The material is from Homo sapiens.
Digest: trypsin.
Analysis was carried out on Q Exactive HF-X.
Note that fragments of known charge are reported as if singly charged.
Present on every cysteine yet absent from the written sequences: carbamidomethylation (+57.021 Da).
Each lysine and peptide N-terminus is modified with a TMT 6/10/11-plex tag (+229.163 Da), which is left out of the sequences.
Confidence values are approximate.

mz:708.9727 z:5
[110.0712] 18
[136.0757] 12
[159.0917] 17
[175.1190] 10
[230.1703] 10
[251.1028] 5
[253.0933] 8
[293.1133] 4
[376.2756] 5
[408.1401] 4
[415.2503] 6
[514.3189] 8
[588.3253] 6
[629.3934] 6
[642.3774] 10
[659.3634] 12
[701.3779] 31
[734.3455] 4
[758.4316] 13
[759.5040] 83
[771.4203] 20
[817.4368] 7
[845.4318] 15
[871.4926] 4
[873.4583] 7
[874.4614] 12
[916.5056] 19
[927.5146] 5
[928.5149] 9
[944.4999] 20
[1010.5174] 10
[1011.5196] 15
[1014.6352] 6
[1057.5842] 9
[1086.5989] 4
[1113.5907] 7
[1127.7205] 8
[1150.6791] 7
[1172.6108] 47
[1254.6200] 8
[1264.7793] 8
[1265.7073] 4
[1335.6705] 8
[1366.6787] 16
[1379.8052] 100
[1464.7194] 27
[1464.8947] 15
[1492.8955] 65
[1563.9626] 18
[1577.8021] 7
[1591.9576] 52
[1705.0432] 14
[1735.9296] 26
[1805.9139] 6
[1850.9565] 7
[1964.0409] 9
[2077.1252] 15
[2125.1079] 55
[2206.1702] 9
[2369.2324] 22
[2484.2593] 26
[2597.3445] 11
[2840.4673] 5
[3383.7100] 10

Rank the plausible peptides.
RAEDGSVIDYELIDQDARDLYDAGVKR (confident)

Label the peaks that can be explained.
{"y(1)+": 175.1190, "y(5)+": 759.5040, "y(8)+": 1150.6791, "y(9)+": 1265.7073, "y(13)+": 1735.9296, "y(14)+": 1850.9565, "y(15)+": 1964.0409, "y(16)+": 2077.1252, "y(17)+": 2206.1702, "y(18)+": 2369.2324, "y(19)+": 2484.2593, "y(20)+": 2597.3445, "y(23)+": 2840.4673, "b(4)+": 701.3779, "b(6)+": 845.4318, "b(7)+": 944.4999, "b(8)+": 1057.5842, "b(9)+": 1172.6108, "b(10)+": 1335.6705, "b(11)+": 1464.7194, "b(12)+": 1577.8021, "b(14)+": 1805.9139, "a(6)+": 817.4368, "a(7)+": 916.5056, "int. DYE": 408.1401, "Y immonium": 136.0757, "intact tag": 230.1703}

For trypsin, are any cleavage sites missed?
missed=3; after R1, R18 and K26.

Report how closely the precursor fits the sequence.
Calc. m/z 708.9725, error +0.3 ppm.

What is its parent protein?
Annexin A2 (ANXA2, P07355), residues 179 to 205.